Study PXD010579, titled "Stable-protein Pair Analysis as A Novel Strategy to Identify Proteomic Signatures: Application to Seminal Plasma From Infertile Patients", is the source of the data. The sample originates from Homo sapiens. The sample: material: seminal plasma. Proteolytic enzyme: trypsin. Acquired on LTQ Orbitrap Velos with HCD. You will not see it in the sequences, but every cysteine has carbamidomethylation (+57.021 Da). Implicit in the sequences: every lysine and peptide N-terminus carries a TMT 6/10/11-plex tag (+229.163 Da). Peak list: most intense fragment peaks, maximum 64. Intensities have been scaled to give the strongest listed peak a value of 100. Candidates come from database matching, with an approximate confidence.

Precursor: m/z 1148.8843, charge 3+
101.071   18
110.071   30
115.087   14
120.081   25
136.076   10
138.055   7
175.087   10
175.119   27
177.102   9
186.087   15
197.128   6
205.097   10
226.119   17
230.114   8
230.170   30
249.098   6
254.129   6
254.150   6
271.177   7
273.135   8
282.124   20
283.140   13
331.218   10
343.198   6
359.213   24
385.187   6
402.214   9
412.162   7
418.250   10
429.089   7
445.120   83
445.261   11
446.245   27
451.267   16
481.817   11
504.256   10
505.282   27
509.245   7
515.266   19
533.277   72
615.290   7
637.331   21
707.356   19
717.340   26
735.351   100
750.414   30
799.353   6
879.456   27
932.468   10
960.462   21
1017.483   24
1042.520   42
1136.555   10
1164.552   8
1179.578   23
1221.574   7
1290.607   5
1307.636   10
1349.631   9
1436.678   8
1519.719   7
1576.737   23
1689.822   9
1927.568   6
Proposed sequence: ESSW[Oxidation]PQGFGQLTQLGM[Oxidation]EQHYELGEYIR
Certainty: highly likely
Backbone bonds with an ion: 18 of 26; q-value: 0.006; Species: Homo sapiens; Neutral mass: 3443.631 Da; Residues whose order the peaks leave open: P5-Q6, L11-M16, G23-E24, Y25-I26
Matched peaks:
175.119 y(1)
451.267 y(3)
637.331 y(5)
750.414 y(6)
879.456 y(7)
1042.520 y(8)
1179.578 y(9)
1307.636 y(10)
1436.678 y(11)
359.213 b(1)
446.245 b(2)
533.277 b(3)
735.351 b(4)
960.462 b(6)
1017.483 b(7)
1164.552 b(8)
1221.574 b(9)
1349.631 b(10)
271.177 y(2)-NH3
1290.607 y(10)-NH3
1519.719 y(12)-CH4SO
1576.737 y(13)-CH4SO
1689.822 y(14)-CH4SO
515.266 b(3)-H2O
717.340 b(4)-H2O
331.218 a(1)
418.250 a(2)
505.282 a(3)
707.356 a(4)
932.468 a(6)
1136.555 a(8)
177.102 internal GF-CO
186.087 internal QG
205.097 internal GF
226.119 internal PQ
230.114 internal TQ
283.140 internal PQG
343.198 internal QLT
615.290 internal PQGFGQ
101.071 Imm-Q
110.071 Imm-H
120.081 Imm-F
136.076 Imm-Y
230.170 whole tag